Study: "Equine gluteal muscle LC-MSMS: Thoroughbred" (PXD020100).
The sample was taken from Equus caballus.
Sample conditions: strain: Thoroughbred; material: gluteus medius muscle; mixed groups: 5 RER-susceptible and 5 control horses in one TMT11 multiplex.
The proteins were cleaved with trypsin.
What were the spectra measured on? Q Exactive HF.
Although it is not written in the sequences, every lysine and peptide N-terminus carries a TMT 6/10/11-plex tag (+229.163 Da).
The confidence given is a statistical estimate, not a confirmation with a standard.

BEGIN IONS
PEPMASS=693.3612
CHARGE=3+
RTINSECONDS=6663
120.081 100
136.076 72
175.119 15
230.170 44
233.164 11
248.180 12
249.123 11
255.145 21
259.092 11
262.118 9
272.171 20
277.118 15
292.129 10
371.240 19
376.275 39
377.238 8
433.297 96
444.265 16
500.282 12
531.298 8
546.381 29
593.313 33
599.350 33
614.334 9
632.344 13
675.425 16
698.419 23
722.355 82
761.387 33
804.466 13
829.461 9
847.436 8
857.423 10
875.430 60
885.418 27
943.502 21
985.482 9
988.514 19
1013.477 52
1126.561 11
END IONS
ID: VDSTENLFNMVVEVPR (prob. 0.99)
Modifications: only the fixed ones
Error: -4.8 ppm
Matched intensity: 47%
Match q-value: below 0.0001
Source protein: inorganic diphosphatase (PPA2, A0A3Q2I8U5)
Protein positions: 67-82
Protein's organism: Equus caballus
Precursor neutral mass: 2077.062 Da
Identified fragments: 120.081: imm(F) | 175.119: y1 | 230.170: cleaved tag | 255.145: y2-NH3 | 262.118: FN internal | 272.171: y2 | 371.240: y3 | 444.265: b2 | 500.282: y4 | 531.298: b3 | 599.350: y5 | 614.334: b4-H2O | 632.344: b4 | 698.419: y6 | 761.387: b5 | 829.461: y7 | 847.436: a6 | 857.423: b6-H2O | 875.430: b6 | 943.502: y8 | 988.514: b7